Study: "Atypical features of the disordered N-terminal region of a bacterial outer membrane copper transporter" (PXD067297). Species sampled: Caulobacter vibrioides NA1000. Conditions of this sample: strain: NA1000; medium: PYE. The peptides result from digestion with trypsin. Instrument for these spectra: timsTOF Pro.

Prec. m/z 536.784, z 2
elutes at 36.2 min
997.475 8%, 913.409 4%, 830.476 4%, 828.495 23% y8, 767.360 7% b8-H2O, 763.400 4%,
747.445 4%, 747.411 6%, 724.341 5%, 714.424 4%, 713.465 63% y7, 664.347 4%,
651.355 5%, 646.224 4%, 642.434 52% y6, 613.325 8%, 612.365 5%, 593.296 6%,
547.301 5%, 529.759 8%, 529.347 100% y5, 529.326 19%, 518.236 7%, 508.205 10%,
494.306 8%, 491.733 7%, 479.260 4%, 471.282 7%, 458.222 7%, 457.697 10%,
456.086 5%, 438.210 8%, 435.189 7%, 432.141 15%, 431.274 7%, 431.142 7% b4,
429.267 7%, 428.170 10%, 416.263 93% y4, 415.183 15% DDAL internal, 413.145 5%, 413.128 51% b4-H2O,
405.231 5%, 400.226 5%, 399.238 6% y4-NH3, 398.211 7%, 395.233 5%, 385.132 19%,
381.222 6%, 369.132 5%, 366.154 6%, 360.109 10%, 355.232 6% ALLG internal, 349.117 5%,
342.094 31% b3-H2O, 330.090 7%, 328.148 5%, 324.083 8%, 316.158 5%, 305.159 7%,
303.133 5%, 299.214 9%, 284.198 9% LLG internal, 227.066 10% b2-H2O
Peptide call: EDDALLGAIR
Confidence: near certain, 99%
Modified residues: none | Molecular formula: C45H77N13O17 | Matched intensity: 58% | Protein: Ribosomal-protein-S5-alanine acetyltransferase (CCNA_03508, A0A0H3CF45) | Residues: 87-96 | Protein's organism: Caulobacter vibrioides